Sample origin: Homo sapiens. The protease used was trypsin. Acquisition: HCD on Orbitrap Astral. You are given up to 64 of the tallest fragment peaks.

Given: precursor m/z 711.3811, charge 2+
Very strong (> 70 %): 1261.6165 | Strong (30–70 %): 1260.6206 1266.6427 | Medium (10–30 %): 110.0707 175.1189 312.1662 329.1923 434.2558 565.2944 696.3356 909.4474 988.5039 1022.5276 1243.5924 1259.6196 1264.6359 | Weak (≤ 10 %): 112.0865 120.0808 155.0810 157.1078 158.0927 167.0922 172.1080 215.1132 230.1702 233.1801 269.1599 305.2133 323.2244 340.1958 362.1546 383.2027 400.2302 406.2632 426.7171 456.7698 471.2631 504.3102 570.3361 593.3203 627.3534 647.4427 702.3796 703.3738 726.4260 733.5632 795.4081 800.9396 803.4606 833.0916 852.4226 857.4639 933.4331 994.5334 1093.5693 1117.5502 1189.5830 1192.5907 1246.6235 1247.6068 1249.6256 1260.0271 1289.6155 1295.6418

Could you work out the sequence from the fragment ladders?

Precursor (2+) at m/z 711.3811: neutral mass 1420.748 Da.

Beginning at water plus a proton (19.018), read the y ions from the C-terminus:
y1 175.1189: +156.1011 = R
y3 329.1923: +154.0734 = a gap, perhaps G + P
y4 400.2302: +71.0379 = A
y6 570.3361: +170.1059 = a gap, perhaps A + V, or G + L/I
y7 627.3534: +57.0173 = G
y8 726.4260: +99.0726 = V
y9 857.4639: +131.0379 = M
y10 988.5039: +131.0400 = M
MH+ exceeds the last y ion by 433.25, corresponding to E with the terminal +304.21

b fragments, read from the N-terminus, starting with one proton (1.007):
b1 434.2558: +433.2485 = E with the terminal +304.21
b2 565.2944: +131.0386 = M
b3 696.3356: +131.0412 = M
b4 795.4081: +99.0725 = V
b5 852.4226: +57.0145 = G
b6 909.4474: +57.0248 = G
b7 1022.5276: +113.0802 = L/I
b8 1093.5693: +71.0417 = A
Whole peptide (MH+, less water) minus the last b ion: 310.18 = an unresolved gap

Partial sequence: [TMTpro]-EMMVGGLA{154.0734}R. Each L may be isoleucine.

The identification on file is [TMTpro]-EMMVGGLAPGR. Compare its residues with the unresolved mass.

154.0734: PG, 154.074 by calculation
Its calculated mass is 1420.749 Da, and the precursor gives 1420.748.

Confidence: secure, 99%
Fragment assignments: 175.12 = y1 | 329.19 = y3 | 400.23 = y4 | 570.34 = y6 | 627.35 = y7 | 726.43 = y8 | 857.46 = y9 | 988.50 = y10 | 434.26 = b1 | 565.29 = b2 | 696.34 = b3 | 795.41 = b4 | 852.42 = b5 | 909.45 = b6 | 1022.53 = b7 | 1093.57 = b8 | 157.11 = y1-H2O | 158.09 = y1-NH3 | 215.11 = y2-NH3 | 312.17 = y3-NH3 | 383.20 = y4-NH3 | 406.26 = a1 | 994.53 = a7 | 702.38 = parent-H2O²⁺ | 362.15 = internal MMV | 112.09 = imm. R-NH3 | 305.21 = whole tag